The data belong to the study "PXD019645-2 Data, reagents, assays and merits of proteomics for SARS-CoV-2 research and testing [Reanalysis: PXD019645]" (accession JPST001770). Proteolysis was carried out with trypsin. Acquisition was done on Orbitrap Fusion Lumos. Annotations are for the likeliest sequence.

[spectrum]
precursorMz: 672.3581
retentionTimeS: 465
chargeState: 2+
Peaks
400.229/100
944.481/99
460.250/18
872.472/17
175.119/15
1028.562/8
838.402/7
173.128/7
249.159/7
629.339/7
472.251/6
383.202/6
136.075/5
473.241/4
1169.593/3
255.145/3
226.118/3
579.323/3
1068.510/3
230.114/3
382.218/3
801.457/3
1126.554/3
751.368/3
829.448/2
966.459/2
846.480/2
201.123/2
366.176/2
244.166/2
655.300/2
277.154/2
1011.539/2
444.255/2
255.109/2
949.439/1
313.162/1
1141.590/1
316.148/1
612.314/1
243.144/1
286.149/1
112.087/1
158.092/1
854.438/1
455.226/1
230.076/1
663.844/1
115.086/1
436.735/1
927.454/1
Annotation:
175.119 y1 +R
400.229 y3 +PQ
436.735 y7^2
1028.562 y8 +R
201.123 b2 +SI
316.148 b3 +D
472.251 b4 +R
829.448 b7 +PFI
944.481 b8 +D
1169.593 b10 +PQ
158.092 y1-NH3
286.149 y2-NH3
382.218 y3-H2O
383.202 y3-NH3
1011.539 y8-NH3
1126.554 y9-NH3
455.226 b4-NH3
927.454 b8-NH3
173.128 a2
444.255 a4
801.457 a7
663.844 parent-NH3^2
226.118 internal PQ
473.241 internal PFID
112.087 immonium R-NH3
Top candidate: SIDRPFIDPQR - near certain
Molecular formula: C59H94N18O18
Theoretical neutral mass: 1342.6993 Da
Mass error: +1.7 ppm
Share of listed intensity explained: 74%
Backbone bonds with an ion: 6 of 10
Stretches of unproven order: S1-I2, P5-I7, P9-Q10